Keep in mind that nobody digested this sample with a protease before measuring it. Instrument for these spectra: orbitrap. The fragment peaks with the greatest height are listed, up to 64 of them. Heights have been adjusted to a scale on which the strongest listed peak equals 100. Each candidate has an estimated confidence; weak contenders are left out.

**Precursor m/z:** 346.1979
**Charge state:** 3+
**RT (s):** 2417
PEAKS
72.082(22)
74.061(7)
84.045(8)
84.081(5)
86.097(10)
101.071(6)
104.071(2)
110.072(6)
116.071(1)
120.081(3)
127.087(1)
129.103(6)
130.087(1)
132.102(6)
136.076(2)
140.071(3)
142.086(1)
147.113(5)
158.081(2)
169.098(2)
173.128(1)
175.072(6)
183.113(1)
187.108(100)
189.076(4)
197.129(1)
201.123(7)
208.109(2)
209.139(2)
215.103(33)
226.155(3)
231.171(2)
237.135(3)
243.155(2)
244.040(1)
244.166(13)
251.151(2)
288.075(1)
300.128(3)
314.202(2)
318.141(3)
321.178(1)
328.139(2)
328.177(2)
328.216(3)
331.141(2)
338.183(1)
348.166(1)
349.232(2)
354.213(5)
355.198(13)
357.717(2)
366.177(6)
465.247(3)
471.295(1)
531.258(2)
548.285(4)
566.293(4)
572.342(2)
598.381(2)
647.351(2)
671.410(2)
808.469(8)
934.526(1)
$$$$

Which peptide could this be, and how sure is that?
DIHVTVQPK (0.99)

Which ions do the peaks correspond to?
* 147.113 = y1+
* 74.061 = y1++
* 244.166 = y2+
* 471.295 = y4+
* 572.342 = y5+
* 671.410 = y6+
* 808.469 = y7+
* 366.177 = b3+
* 465.247 = b4+
* 566.293 = b5+
* 129.103 = y1-H2O+
* 130.087 = y1-NH3+
* 226.155 = y2-H2O+
* 354.213 = y3-H2O+
* 355.198 = y3-NH3+
* 348.166 = b3-H2O+
* 548.285 = b5-H2O+
* 647.351 = b6-H2O+
* 201.123 = a2+
* 338.183 = a3+
* 72.082 = immonium V
* 84.045 = immonium Q-NH3
* 84.081 = immonium K-NH3
* 86.097 = immonium L/I
* 101.071 = immonium Q
* 110.072 = immonium H

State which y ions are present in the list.
y1, y2, y4, y5, y6 and y7.

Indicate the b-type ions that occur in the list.
b3, b4 and b5.

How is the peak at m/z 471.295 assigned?
That peak, m/z 471.295, is y4+: the last 4 residues (VQPK), charge 1+.

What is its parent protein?
Acyl-coenzyme A diphosphatase NUDT19 (NUDT19, A8MXV4), residues 351 to 359.